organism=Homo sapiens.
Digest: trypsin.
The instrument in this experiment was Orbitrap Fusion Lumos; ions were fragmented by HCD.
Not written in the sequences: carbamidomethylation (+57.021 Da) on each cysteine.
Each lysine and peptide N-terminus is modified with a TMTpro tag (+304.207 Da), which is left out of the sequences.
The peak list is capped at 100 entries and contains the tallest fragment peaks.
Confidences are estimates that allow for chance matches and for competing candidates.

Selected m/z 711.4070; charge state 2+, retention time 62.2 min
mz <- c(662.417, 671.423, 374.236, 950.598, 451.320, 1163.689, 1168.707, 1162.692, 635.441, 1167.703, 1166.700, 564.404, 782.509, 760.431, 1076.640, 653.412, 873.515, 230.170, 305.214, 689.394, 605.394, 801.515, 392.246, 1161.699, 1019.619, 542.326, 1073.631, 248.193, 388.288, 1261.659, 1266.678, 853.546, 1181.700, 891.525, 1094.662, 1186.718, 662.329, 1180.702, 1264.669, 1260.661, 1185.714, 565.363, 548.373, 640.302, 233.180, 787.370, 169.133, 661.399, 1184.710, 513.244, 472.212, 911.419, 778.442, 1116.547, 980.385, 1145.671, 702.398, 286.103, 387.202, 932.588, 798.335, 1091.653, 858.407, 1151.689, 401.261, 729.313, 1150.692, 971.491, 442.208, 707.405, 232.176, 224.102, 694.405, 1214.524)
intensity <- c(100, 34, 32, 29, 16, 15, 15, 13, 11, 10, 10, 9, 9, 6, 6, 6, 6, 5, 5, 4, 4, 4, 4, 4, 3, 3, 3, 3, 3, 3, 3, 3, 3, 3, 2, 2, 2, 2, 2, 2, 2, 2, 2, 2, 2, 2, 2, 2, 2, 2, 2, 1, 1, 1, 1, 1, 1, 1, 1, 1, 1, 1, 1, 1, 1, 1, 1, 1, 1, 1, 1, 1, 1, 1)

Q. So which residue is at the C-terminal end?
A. It is lysine (K).

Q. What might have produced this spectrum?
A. S(ph)PAFALK - very high

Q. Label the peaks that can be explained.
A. 305.214: whole tag; 387.202: int PAFA; 451.320: y1; 472.212: b1; 542.326: b3-H3PO4; 564.404: y2; 635.441: y3; 640.302: b3; 662.417: parent-H3PO4^2; 689.394: b4-H3PO4; 702.398: parent-H2O^2; 760.431: b5-H3PO4; 782.509: y4; 787.370: b4; 853.546: y5; 858.407: b5; 873.515: b6-H3PO4; 950.598: y6; 971.491: b6

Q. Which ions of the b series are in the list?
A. b1, b3, b4, b5 and b6.

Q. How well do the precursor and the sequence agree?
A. Referenced to the computed m/z of 711.4061, the error is +1.3 ppm.